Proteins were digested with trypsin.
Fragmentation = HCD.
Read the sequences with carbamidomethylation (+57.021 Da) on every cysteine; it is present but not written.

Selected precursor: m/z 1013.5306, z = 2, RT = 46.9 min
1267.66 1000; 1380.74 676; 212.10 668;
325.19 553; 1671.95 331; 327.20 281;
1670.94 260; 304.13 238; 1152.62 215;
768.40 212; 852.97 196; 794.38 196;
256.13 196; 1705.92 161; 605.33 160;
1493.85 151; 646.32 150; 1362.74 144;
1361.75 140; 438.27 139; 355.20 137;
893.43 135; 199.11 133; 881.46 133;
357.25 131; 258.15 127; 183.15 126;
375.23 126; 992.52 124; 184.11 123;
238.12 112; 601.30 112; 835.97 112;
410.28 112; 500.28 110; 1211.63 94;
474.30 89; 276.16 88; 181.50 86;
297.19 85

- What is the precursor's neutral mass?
  2025.047 Da, i.e. (m/z − 1.00728) × 2.

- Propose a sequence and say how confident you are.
  1) SSFPNLLN[+0.9840]GTLLYMVVEK, probability 0.99

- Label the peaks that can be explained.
  1267.66: y11
1380.74: y12
212.10: int(PN)
325.19: int(PNL)
304.13: b3-H2O
1152.62: y10
768.40: y6
852.97: y15^2+
605.33: y5
1493.85: y13
646.32: b6
1362.74: y12-H2O
438.27: int(PNLL)
258.15: y2-H2O
375.23: y3
184.11: int(PN-CO)
474.30: y4
276.16: y2

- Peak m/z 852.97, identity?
  The annotation at m/z 852.97 is y15^2+, which stands for the last 15 residues (PNLLNGTLLYMVVEK), charge 2+.

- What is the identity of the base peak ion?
  The ion observed at m/z 1267.66 is y11. It represents the last 11 residues (NGTLLYMVVEK), charge 1+.